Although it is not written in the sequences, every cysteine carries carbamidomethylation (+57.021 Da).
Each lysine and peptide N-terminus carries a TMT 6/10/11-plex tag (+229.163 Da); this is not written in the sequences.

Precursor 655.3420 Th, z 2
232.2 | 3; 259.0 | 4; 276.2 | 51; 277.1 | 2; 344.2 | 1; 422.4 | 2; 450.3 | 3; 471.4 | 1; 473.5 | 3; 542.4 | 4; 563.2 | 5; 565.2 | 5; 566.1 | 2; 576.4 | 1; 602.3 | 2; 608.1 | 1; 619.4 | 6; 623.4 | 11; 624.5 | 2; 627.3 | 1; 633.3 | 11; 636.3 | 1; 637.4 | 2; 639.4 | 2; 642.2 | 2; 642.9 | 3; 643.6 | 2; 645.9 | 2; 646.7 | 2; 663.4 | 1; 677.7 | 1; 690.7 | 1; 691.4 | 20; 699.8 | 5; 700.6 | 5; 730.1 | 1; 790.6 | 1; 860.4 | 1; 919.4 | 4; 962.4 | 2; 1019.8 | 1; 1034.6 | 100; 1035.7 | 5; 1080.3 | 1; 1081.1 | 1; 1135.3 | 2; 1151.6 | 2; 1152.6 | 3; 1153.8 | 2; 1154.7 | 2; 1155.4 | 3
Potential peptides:
1. GYLQPMDTR (0.98)
Chemical formula: C54[13C]4H93N14[15N]O17S
Calculated mass: 1308.6699 Da
Precursor error: -0.4 ppm
Cleavages seen: 5 of 8
From protein: Trafficking protein particle complex subunit 13 (Trappc13, Q3TIR1)
Location: 241-249
Species: Mus musculus
Neutral mass: 1308.669 Da
Identified fragments: 276.2 -> y2; 619.4 -> y5; 450.3 -> b2; 563.2 -> b3; 691.4 -> b4; 919.4 -> b6; 1034.6 -> b7; 602.3 -> y5-NH3; 1035.7 -> b7 isotope

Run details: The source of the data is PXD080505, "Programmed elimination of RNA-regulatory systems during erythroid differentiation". Species in the dataset: Homo sapiens and Mus musculus. Recorded for this sample: material: sorted blood reticulocytes; method: TMT multiplexed, SPS-MS3 with FAIMS; fraction: BPRP fraction 05. Peptides were generated by digestion with trypsin. Fragmentation mode: CID. Low-resolution MS/MS; allow 0.5 m/z on fragment masses.